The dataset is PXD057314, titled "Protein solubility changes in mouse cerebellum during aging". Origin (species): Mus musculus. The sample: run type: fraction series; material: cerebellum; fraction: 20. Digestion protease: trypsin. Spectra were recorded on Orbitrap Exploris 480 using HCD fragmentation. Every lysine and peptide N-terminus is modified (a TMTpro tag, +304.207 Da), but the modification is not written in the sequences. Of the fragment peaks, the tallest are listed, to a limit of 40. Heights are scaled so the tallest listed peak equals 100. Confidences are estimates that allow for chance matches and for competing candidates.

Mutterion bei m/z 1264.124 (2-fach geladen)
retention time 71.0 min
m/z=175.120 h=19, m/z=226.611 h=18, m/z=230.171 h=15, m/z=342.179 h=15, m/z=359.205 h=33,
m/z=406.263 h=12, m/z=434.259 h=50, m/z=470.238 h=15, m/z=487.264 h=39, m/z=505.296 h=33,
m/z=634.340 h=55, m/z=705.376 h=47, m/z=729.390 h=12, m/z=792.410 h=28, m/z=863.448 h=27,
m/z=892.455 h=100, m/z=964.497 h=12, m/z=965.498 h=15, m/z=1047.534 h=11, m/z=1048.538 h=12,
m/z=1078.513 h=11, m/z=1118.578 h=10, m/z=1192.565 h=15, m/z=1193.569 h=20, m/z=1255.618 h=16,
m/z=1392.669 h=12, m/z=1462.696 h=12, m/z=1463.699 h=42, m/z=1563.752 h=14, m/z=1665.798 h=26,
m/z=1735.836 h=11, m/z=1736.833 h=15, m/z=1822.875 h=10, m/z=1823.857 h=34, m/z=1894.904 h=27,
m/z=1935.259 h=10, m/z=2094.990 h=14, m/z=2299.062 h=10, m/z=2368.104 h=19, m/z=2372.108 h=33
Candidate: EAEASATTAQAGGADYLEQPSR
Conf.: 0.99
Next best: none
Monoisotopic mass: 2526.2159 Da; Explained intensity: 75%; Cleavages seen: 15 of 21; Organism: Mus musculus
Peak assignments: y1 = 175.120 | y3-NH3 = 342.179 | y3 = 359.205 | a1 = 406.263 | b1 = 434.259 | y4-NH3 = 470.238 | y4 = 487.264 | b2 = 505.296 | b3 = 634.340 | b4 = 705.376 | y6 = 729.390 | b5 = 792.410 | b6 = 863.448 | y7 = 892.455 | b7 = 964.497 | b7 iso1 = 965.498 | b8-H2O = 1047.534 | b8-H2O iso1 = 1048.538 | y9 = 1078.513 | b9-H2O = 1118.578 | y11 = 1192.565 | y11 iso1 = 1193.569 | parent-NH3^2 = 1255.618 | y14 = 1462.696 | y15 = 1563.752 | y17 = 1735.836 | y17 iso1 = 1736.833 | y18 = 1822.875 | b17-NH3 = 1894.904